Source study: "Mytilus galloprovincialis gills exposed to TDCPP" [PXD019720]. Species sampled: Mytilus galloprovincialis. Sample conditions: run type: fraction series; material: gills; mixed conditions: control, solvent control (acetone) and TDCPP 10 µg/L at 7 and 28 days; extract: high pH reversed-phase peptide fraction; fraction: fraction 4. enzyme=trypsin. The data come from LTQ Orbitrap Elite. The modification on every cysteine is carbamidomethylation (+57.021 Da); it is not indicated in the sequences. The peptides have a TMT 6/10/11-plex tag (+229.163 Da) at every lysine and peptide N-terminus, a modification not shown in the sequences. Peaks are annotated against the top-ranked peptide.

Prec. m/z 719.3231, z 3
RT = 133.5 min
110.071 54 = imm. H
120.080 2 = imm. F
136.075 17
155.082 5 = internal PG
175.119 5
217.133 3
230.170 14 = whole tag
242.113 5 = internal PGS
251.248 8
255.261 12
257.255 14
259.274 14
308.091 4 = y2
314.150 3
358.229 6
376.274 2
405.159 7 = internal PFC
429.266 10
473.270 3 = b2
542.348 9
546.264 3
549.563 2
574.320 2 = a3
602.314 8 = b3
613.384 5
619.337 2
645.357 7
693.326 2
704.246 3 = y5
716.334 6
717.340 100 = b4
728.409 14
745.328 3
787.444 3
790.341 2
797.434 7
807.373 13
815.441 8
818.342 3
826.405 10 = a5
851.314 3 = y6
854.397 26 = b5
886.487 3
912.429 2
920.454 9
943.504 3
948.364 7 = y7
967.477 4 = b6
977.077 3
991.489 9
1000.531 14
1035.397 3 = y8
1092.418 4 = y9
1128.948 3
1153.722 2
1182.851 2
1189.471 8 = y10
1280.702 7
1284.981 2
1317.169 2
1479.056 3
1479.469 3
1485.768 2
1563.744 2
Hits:
* WGEDHIPGSPFCVHCE: 0.99
Modifications: only the fixed ones
Calculated monoisotopic mass: 2154.9454 Da
Explained intensity: 51%
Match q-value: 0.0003
Precursor neutral mass: 2154.947 Da
Order taken from the database: W1-G2, C12-H14, C15-E16
Likely co-fragmented peptide: QALADSAGGYAINFQQDR/3 at m/z 718.70, with y1 = 175.119, b2 = 429.266, b3 = 542.348, y4 = 546.264, b4 = 613.384, y5 = 693.326, b5 = 728.409, y6 = 807.373, b6 = 815.441, y7 = 920.454, b8 = 943.504, y8 = 991.489